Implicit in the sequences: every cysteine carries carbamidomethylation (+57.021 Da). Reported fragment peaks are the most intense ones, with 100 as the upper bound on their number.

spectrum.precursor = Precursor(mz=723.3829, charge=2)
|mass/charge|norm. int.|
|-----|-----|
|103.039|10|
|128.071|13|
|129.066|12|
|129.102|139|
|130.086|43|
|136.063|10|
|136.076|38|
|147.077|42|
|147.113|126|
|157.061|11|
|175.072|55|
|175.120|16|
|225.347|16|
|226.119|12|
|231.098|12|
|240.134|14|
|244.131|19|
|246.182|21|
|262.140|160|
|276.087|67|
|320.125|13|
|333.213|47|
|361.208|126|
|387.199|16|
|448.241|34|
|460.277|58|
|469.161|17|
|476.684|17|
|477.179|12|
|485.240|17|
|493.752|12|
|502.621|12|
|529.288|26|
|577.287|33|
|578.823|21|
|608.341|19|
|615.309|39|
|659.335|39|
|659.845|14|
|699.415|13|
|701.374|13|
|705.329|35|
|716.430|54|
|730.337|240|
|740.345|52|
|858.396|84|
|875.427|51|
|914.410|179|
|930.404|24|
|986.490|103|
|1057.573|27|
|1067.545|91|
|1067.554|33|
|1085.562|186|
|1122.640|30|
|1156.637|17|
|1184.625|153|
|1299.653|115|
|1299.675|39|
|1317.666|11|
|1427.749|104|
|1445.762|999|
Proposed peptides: {"TERVEDQKVVDK": "99%"}
Chemical formula: C60H104N18O23 | Calculated mass: 1444.7522 Da | Precursor mass error: -0.6 ppm | Share of listed intensity explained: 70% | From protein: Large ribosomal subunit protein eL6B (RPL6B, P05739) | Protein positions: 132-143 | Taxon: Saccharomyces cerevisiae | Neutral mass: 1444.751 Da
Peak annotations:
- y1-H2O+, 129.102
- y1-NH3+, 130.086
- y1+, 147.113
- b2+, 231.098
- y2-H2O+, 244.131
- y2+, 262.140
- y3+, 361.208
- b3+, 387.199
- y4+, 460.277
- b8-NH3++, 485.240
- b8++, 493.752
- y10++, 608.341
- b5+, 615.309
- y6+, 716.430
- b6+, 730.337
- b7+, 858.396
- b8+, 986.490
- b9-H2O+, 1067.545
- b9+, 1085.562
- a10+, 1156.637
- b10+, 1184.625
- b11+, 1299.653
- p+, 1445.762

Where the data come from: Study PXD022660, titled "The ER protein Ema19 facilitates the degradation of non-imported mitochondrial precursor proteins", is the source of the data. The study's record names Chlamydomonas reinhardtii and Saccharomyces cerevisiae. Digest: trypsin. The experiment used Q Exactive HF as its mass spectrometer. The software merged each recognised isotope cluster into one peak at charge 1.